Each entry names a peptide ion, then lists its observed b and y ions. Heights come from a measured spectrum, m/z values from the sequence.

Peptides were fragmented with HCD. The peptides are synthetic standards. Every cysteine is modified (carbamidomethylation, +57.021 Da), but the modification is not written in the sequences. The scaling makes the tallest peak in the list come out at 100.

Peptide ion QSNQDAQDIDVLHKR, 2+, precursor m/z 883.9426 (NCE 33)
1551.787 (9.0) y13;
1464.671 (5.0) b13;
1437.745 (13.0) y12;
1309.686 (68.0) y11;
1214.528 (5.0) b11;
1194.659 (88.0) y10;
1123.622 (71.0) y9;
995.563 (92.0) y8;
887.349 (7.0) b8;
880.536 (79.0) y7;
819.913 (22.0) y14++;
776.397 (25.0) y13++;
772.322 (3.0) b7;
767.452 (74.0) y6;
719.376 (6.0) y12++;
655.347 (6.0) y11++;
652.425 (100.0) y5;
644.263 (10.0) b6;
597.833 (27.0) y10++;
573.226 (13.0) b5;
562.315 (4.0) y9++;
553.357 (73.0) y4;
498.285 (5.0) y8++;
458.199 (10.0) b4;
440.273 (92.0) y3;
330.141 (47.0) b3;
303.214 (58.0) y2;
216.098 (25.0) b2;
175.119 (84.0) y1

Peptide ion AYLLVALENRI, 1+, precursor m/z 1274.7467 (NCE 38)
1143.652 (2.0) b10;
927.562 (3.0) y8;
814.478 (4.0) y7;
744.465 (3.0) b7;
715.410 (5.0) y6;
644.373 (3.0) y5;
631.381 (11.0) b6;
560.344 (12.0) b5;
531.289 (4.0) y4;
461.276 (32.0) b4;
402.246 (20.0) y3;
348.192 (100.0) b3;
288.203 (3.0) y2;
235.108 (65.0) b2

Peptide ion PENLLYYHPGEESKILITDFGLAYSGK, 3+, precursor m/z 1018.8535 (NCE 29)
1657.786 (4.3) b14;
1529.691 (4.3) b13;
1525.862 (4.3) y14;
1442.659 (6.5) b12;
1414.729 (8.7) y25++;
1397.767 (19.6) y13;
1357.707 (4.3) y24++;
1313.616 (6.5) b11;
1301.165 (21.7) y23++;
1284.683 (45.7) y12;
1265.647 (4.3) b22++;
1244.623 (34.8) y22++;
1209.105 (4.3) b21++;
1184.573 (4.3) b10;
1180.594 (6.5) b20++;
1171.599 (45.7) y11;
1163.092 (13.0) y21++;
1127.552 (4.3) b9;
1081.560 (19.6) y20++;
1058.515 (71.7) y10;
1030.499 (37.0) b8;
1013.031 (37.0) y19++;
999.023 (10.9) b17++;
964.504 (6.5) y18++;
957.468 (28.3) y9;
942.481 (26.1) b16++;
893.440 (13.0) b7;
885.938 (23.9) b15++;
842.441 (43.5) y8;
829.396 (26.1) b14++;
765.349 (6.5) b13++;
763.435 (4.3) y14++;
730.377 (19.6) b6;
721.833 (2.2) b12++;
695.372 (26.1) y7;
638.351 (8.7) y6;
567.314 (30.4) b5;
525.267 (30.4) y5;
454.230 (100.0) y4;
341.146 (78.3) b3;
291.166 (34.8) y3;
227.103 (41.3) b2;
204.134 (15.2) y2;
147.113 (8.7) y1

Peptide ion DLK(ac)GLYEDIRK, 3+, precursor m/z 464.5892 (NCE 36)
993.536 (32.0) y8;
936.515 (15.0) y7;
823.431 (62.0) y6;
660.367 (55.0) y5;
582.325 (10.0) y9++;
569.329 (1.0) b5;
531.325 (41.0) y4;
497.272 (12.0) y8++;
468.761 (2.0) y7++;
456.245 (12.0) b4;
416.298 (100.0) y3;
412.219 (22.0) y6++;
399.224 (14.0) b3;
330.687 (1.0) y5++;
303.214 (13.0) y2;
266.166 (2.0) y4++;
229.118 (10.0) b2;
208.653 (7.0) y3++;
147.113 (4.0) y1

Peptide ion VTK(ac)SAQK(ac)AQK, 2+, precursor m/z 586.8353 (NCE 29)
1073.595 (5.0) y9;
972.547 (30.0) y8;
802.442 (100.0) y7;
715.410 (40.0) y6;
657.357 (6.0) b6;
644.373 (21.0) y5;
537.301 (33.0) y9++;
529.298 (4.0) b5;
516.314 (20.0) y4;
486.777 (50.0) y8++;
458.261 (8.0) b4;
371.229 (8.0) b3;
329.182 (3.0) b6++;
201.123 (19.0) b2

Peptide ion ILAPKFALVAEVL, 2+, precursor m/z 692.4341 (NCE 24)
1252.766 (2.0) b12;
1157.693 (5.0) y11;
1153.698 (52.0) b11;
1086.656 (6.0) y10;
1024.655 (12.0) b10;
953.618 (19.0) b9;
854.550 (7.0) b8;
741.466 (3.0) b7;
626.887 (20.0) b12++;
579.350 (3.0) y11++;
577.353 (100.0) b11++;
543.832 (3.0) y10++;
530.318 (1.0) y5;
512.831 (30.0) b10++;
477.313 (12.0) b9++;
431.250 (5.0) y4;
427.779 (1.0) b8++;
360.213 (4.0) y3;
298.213 (18.0) b3;
231.170 (28.0) y2;
227.175 (21.0) b2;
132.102 (3.0) y1

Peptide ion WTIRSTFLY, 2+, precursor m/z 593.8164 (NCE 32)
1005.552 (46.0) b8;
1000.546 (17.0) y8;
899.499 (21.0) y7;
892.468 (100.0) b7;
786.414 (4.0) y6;
745.399 (20.0) b6;
644.352 (2.0) b5;
557.319 (5.0) b4;
503.279 (2.0) b8++;
446.737 (2.0) b7++;
373.203 (2.0) b6++;
295.165 (20.0) y2;
288.134 (3.0) b2;
182.081 (54.0) y1

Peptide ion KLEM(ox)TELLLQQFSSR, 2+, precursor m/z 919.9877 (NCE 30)
1468.746 (18.0) y12;
1321.711 (42.6) y11;
1220.663 (44.3) y10;
1215.665 (6.6) b10;
1091.621 (60.6) y9;
1087.607 (18.0) b9;
978.537 (85.3) y8;
974.523 (26.2) b8;
865.453 (100.0) y7;
861.439 (24.6) b7;
752.369 (67.2) y6;
748.355 (6.6) b6;
624.310 (36.1) y5;
496.251 (22.9) y4;
371.229 (29.5) b3;
349.183 (16.4) y3;
262.151 (6.6) y2;
242.186 (16.4) b2;
175.119 (19.7) y1

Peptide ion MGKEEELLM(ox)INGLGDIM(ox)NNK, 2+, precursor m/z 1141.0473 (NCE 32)
1706.845 (10.8) y15;
1646.776 (16.2) b15;
1577.803 (10.8) y14;
1474.728 (8.1) b13;
1464.719 (24.3) y13;
1351.634 (37.8) y12;
1304.622 (18.9) b11;
1204.599 (37.8) y11;
1190.580 (35.1) b10;
1091.515 (59.5) y10;
1077.495 (62.2) b9;
977.472 (59.5) y9;
930.460 (81.1) b8;
920.451 (21.6) y8;
817.376 (100.0) b7;
807.367 (62.2) y7;
750.345 (18.9) y6;
704.292 (51.4) b6;
635.318 (54.1) y5;
575.249 (45.9) b5;
522.234 (54.1) y4;
446.207 (51.4) b4;
375.199 (35.1) y3;
317.164 (24.3) b3;
261.156 (24.3) y2;
147.113 (8.1) y1

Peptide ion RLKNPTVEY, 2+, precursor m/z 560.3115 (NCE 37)
938.542 (17.9) b8;
809.499 (28.4) b7;
710.431 (28.4) b6;
609.383 (6.0) b5;
608.293 (4.5) y5;
512.330 (100.0) b4;
469.775 (10.4) b8++;
410.192 (3.0) y3;
405.253 (28.4) b7++;
398.287 (41.8) b3;
355.719 (56.7) b6++;
311.124 (9.0) y2;
305.195 (11.9) b5++;
270.192 (20.9) b2;
256.669 (6.0) b4++;
182.081 (88.0) y1

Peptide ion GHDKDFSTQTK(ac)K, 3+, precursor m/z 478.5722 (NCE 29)
1117.491 (2.0) b10;
996.500 (11.0) y8;
888.385 (6.0) b8;
881.473 (7.0) y7;
787.337 (13.0) b7;
734.404 (37.0) y6;
700.305 (25.0) b6;
647.372 (66.0) y5;
620.314 (45.0) y10++;
562.801 (6.0) y9++;
559.249 (2.0) b10++;
553.237 (22.0) b5;
546.325 (55.0) y4;
508.725 (6.0) b9++;
444.696 (8.0) b8++;
438.210 (3.0) b4;
418.266 (100.0) y3;
394.172 (11.0) b7++;
350.656 (30.0) b6++;
324.190 (12.0) y5++;
317.218 (39.0) y2;
310.115 (13.0) b3;
277.122 (10.0) b5++;
273.666 (9.0) y4++;
195.088 (74.0) b2;
147.113 (28.0) y1

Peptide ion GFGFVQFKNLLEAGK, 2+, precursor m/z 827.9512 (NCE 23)
1508.790 (10.0) b14;
1451.768 (26.0) b13;
1380.731 (35.0) b12;
1251.688 (29.0) b11;
1246.715 (31.0) y11;
1147.647 (75.0) y10;
1138.604 (13.0) b10;
1025.520 (5.0) b9;
1019.588 (54.0) y9;
911.477 (17.0) b8;
872.520 (43.0) y8;
799.440 (12.0) y14++;
783.382 (30.0) b7;
754.898 (12.0) b14++;
744.425 (48.0) y7;
725.906 (82.0) y13++;
697.396 (31.0) y12++;
690.869 (12.0) b12++;
636.314 (22.0) b6;
630.382 (11.0) y6;
623.861 (45.0) y11++;
574.327 (13.0) y10++;
569.806 (4.0) b10++;
517.298 (25.0) y5;
508.255 (42.0) b5;
409.187 (36.0) b4;
404.214 (48.0) y4;
275.171 (100.0) y3;
262.119 (21.0) b3;
205.097 (4.0) b2;
204.134 (55.0) y2;
147.113 (15.0) y1

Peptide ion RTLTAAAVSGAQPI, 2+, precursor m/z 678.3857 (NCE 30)
1127.617 (50.0) b12;
999.558 (9.0) b11;
928.521 (5.0) b10;
871.500 (5.0) b9;
784.468 (11.0) b8;
685.399 (10.0) b7;
671.372 (4.0) y7;
614.362 (4.0) b6;
612.838 (2.0) b13++;
572.304 (2.0) y6;
500.283 (2.0) b11++;
464.764 (2.0) b10++;
436.253 (2.0) b9++;
392.737 (4.0) b8++;
357.213 (2.0) y3;
343.203 (4.0) b7++;
229.155 (100.0) y2;
132.102 (4.0) y1